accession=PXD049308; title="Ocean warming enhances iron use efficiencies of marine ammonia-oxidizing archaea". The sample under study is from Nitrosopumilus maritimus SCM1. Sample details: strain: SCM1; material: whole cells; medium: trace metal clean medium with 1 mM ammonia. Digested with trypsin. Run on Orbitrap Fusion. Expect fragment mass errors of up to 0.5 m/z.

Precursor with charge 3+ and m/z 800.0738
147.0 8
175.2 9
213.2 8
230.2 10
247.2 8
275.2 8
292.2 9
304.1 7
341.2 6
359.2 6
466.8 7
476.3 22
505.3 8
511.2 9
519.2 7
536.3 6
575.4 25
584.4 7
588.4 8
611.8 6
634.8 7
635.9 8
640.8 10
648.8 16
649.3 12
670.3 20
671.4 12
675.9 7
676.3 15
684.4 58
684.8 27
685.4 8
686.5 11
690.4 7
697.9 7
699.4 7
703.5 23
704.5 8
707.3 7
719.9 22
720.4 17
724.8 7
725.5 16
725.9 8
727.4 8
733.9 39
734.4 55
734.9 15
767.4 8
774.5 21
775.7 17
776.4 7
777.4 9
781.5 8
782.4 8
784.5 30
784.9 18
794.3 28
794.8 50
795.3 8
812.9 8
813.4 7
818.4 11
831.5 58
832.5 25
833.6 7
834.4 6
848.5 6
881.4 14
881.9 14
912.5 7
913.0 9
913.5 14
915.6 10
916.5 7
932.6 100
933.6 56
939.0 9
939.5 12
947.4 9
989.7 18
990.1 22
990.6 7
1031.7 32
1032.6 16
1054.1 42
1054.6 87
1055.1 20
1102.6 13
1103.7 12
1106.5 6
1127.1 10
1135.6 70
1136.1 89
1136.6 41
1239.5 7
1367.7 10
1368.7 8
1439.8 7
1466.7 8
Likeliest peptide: KYETDRYPNEAVTGAQVTVTR [very high]
Modified residues: none
Precursor error: +3.0 ppm
Cleavages seen: 15 of 20
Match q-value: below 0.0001
Organism: Nitrosopumilus maritimus
Observed mass: 2397.200 Da
Order taken from the database: R6-N9, T18-T20
Peak annotations: y1 175.2; b2-NH3 275.2; b2 292.2; y9(2+) 466.8; y4 476.3; b4-NH3 505.3; y5 575.4; b9(2+) 584.4; b10(2+) 648.8; b11(2+) 684.4; y6-NH3 686.5; y6 703.5; y6 iso1 704.5; b12(2+) 733.9; y7 774.5; b13(2+) 784.5; p-H2O(3+) 794.3; b14(2+) 812.9; y8 831.5; y8 iso1 832.5; b15(2+) 848.5; y16(2+) 881.4; b16(2+) 912.5; y9-NH3 915.6; y9-NH3 iso1 916.5; y9 932.6; y9 iso1 933.6; y17(2+) 939.0; y18(2+) 989.7; y10 1031.7; y10 iso1 1032.6; y19(2+) 1054.1; y11 1102.6; y20(2+) 1135.6; b11 1367.7; b11 iso1 1368.7; b12 1466.7